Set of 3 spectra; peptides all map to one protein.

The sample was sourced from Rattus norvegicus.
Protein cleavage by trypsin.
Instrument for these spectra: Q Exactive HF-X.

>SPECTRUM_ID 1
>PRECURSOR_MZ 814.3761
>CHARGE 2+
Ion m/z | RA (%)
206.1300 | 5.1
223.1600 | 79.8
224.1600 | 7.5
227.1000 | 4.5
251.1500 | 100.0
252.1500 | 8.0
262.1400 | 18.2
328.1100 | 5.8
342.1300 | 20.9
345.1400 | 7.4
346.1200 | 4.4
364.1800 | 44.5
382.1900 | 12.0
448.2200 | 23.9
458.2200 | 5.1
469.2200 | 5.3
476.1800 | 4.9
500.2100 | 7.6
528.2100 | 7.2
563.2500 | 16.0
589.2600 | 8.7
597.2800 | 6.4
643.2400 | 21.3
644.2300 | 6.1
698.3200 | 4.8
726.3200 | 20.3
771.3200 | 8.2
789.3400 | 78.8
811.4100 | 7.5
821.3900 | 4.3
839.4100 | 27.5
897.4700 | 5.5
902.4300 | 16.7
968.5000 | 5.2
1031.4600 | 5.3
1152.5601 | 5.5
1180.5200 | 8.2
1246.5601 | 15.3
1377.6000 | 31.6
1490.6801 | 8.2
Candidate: HLMSQELPEDWDK (99%)
Explained peaks: 262.1400 is y2, 448.2200 is y3, 563.2500 is y4, 789.3400 is y6, 902.4300 is y7, 1031.4600 is y8, 1246.5601 is y10, 1377.6000 is y11, 1490.6801 is y12, 251.1500 is b2, 382.1900 is b3, 469.2200 is b4, 597.2800 is b5, 726.3200 is b6, 839.4100 is b7, 1180.5200 is b10, 771.3200 is y6-H2O, 364.1800 is b3-H2O, 821.3900 is b7-H2O, 811.4100 is a7, 227.1000 is int. PE, 342.1300 is int. PED, 345.1400 is int. SQE, 476.1800 is int. MSQE, 528.2100 is int. PEDW

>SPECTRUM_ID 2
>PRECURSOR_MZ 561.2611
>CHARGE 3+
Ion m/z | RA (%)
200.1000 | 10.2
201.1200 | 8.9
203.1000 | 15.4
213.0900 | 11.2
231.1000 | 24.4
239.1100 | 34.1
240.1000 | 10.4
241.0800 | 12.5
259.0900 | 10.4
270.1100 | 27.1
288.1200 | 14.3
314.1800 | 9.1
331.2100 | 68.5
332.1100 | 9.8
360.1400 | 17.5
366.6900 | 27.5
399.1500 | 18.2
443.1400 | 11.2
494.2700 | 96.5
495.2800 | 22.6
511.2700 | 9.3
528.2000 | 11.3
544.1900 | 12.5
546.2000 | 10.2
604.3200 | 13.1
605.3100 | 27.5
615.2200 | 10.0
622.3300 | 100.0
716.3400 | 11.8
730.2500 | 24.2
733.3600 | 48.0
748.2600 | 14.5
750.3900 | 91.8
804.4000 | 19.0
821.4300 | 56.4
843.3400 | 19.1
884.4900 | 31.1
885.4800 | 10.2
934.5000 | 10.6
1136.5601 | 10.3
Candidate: DATEESDLAQQYGVR (99%)
Explained peaks: 331.2100 is y3, 494.2700 is y4, 622.3300 is y5, 750.3900 is y6, 821.4300 is y7, 934.5000 is y8, 1136.5601 is y10, 288.1200 is b3, 546.2000 is b5, 748.2600 is b7, 314.1800 is y3-NH3, 605.3100 is y5-NH3, 733.3600 is y6-NH3, 804.4000 is y7-NH3, 270.1100 is b3-H2O, 399.1500 is b4-H2O, 528.2000 is b5-H2O, 615.2200 is b6-H2O, 730.2500 is b7-H2O, 843.3400 is b8-H2O, 241.0800 is int. EE-H2O, 259.0900 is int. EE, 332.1100 is int. ESD, 360.1400 is int. TEE

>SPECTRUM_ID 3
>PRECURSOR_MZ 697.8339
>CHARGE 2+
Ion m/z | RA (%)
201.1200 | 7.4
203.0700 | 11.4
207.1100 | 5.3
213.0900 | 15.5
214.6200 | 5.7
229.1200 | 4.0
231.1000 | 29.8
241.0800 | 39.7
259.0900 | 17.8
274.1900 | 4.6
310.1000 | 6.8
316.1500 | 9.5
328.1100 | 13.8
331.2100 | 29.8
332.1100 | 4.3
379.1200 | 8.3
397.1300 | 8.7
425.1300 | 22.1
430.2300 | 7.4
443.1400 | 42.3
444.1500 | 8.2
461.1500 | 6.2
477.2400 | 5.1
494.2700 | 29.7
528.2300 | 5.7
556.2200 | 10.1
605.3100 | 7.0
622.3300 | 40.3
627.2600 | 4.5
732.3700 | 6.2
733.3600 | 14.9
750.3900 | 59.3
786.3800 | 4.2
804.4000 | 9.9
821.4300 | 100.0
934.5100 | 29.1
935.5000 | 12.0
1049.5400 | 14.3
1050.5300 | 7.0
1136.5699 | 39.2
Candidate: EESDLAQQYGVR (99%)
Explained peaks: 274.1900 is y2, 331.2100 is y3, 494.2700 is y4, 622.3300 is y5, 750.3900 is y6, 821.4300 is y7, 934.5100 is y8, 1049.5400 is y9, 1136.5699 is y10, 259.0900 is b2, 461.1500 is b4, 477.2400 is y4-NH3, 605.3100 is y5-NH3, 733.3600 is y6-NH3, 804.4000 is y7-NH3, 241.0800 is b2-H2O, 328.1100 is b3-H2O, 443.1400 is b4-H2O, 556.2200 is b5-H2O, 627.2600 is b6-H2O, 231.1000 is a2, 229.1200 is int. DL, 316.1500 is int. SDL, 332.1100 is int. ESD

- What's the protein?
  Protein disulfide-isomerase (P4hb, P04785).

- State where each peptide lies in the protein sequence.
  DATEESDLAQQYGVR (85-99), EESDLAQQYGVR (88-99), HLMSQELPEDWDK (356-368).

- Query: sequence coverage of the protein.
  28 of 509 residues, which is 6%.